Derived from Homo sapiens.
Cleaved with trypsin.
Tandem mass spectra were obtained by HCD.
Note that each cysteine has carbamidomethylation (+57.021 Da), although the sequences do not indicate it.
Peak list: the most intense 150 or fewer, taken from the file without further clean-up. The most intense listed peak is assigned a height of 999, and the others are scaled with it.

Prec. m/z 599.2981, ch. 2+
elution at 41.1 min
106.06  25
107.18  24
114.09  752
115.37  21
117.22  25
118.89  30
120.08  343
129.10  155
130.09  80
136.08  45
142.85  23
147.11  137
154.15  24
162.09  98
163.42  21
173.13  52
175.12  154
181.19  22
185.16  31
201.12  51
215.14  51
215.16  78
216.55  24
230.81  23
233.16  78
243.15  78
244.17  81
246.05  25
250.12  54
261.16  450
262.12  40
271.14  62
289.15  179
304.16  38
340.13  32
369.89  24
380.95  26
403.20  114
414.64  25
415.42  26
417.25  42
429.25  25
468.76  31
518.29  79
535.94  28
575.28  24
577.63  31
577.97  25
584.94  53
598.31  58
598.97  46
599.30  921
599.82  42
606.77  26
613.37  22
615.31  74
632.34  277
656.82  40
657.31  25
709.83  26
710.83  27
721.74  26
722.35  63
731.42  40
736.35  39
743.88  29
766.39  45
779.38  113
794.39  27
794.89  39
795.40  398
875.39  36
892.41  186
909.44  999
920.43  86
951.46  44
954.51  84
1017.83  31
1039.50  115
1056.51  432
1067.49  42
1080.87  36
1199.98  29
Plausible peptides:
1) [Acetyl]-VFNYNTLER 0.99
Elemental formula: C54H80N14O17
Error: -0.8 ppm
Intensity explained: 68%
Protein's organism: Homo sapiens
Neutral mass: 1196.582 Da
Residues whose order the peaks leave open: none
Fragment matches: 114.09 is a(1) | 120.08 is immonium F | 136.08 is immonium Y | 175.12 is y(1) | 215.14 is internal TL | 261.16 is a(2) | 262.12 is internal FN | 271.14 is b(2)-H2O | 289.15 is b(2) | 304.16 is y(2) | 403.20 is b(3) | 417.25 is y(3) | 518.29 is y(4) | 599.30 is p^2 | 615.31 is y(5)-NH3 | 632.34 is y(5) | 795.40 is y(6) | 892.41 is y(7)-NH3 | 909.44 is y(7) | 1039.50 is y(8)-NH3 | 1056.51 is y(8)